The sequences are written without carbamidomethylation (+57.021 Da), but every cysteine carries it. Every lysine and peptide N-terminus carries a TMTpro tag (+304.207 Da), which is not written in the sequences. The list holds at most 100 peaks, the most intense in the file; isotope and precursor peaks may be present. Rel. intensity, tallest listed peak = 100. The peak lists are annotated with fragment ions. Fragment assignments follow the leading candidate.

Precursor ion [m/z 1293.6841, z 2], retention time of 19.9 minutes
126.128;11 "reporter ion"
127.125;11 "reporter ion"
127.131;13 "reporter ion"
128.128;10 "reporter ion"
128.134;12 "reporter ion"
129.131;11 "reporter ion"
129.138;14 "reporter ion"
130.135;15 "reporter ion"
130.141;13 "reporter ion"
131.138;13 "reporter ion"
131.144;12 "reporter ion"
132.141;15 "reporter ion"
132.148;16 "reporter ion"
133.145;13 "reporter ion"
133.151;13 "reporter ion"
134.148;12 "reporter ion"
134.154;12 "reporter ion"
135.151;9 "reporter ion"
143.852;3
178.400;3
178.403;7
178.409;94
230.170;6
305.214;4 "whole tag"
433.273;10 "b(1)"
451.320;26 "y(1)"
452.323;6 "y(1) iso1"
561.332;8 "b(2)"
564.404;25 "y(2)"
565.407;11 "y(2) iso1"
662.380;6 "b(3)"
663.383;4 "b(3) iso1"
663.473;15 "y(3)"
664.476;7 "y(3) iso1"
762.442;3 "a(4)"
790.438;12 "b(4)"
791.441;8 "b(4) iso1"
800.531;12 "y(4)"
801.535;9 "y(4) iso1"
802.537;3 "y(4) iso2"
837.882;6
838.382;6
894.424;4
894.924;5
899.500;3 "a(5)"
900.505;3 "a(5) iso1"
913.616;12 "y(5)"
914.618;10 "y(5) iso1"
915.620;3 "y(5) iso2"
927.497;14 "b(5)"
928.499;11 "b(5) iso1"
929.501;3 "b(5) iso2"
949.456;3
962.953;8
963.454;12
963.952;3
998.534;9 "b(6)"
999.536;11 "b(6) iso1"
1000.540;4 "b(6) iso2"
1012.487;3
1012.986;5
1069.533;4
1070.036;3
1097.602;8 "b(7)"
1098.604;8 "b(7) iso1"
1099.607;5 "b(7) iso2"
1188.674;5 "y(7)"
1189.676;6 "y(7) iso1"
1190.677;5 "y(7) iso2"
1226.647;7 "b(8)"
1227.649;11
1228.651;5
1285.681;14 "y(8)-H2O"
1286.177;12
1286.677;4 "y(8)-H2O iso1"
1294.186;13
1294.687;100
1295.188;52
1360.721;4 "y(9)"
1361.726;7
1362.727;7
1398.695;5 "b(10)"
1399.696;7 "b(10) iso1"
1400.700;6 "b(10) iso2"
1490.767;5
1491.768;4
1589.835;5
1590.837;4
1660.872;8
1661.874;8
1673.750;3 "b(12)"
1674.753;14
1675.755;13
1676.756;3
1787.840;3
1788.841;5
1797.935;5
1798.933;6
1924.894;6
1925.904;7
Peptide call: QQTQHAVEGDCDIHVLK - 99%
Mods: only the fixed ones; Formula: C98[13C]14H182N28[15N]4O35S; Error: +0.7 ppm; Share of listed intensity explained: 54%; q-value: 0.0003; From protein: Alpha-2-HS-glycoprotein (AHSG, P12763); Protein positions: 104-120; Species: Bos taurus; Precursor neutral mass: 2585.354 Da; Order not shown by the fragments: G9-D10, C11-D12

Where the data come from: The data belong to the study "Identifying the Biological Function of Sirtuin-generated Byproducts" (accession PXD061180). The analysed material came from Homo sapiens. The sample: strain: HCT116; material: cell lysate; extract: soluble fraction after 48-58 °C heat gradient; multiplexed treatments: water control, O-acetyl-ADP-ribose, ADP-ribose, nicotinamide, NAD, AMP (1 mM each). Proteins were proteolysed with trypsin. Note that the data were acquired on Orbitrap Fusion Lumos with HCD fragmentation.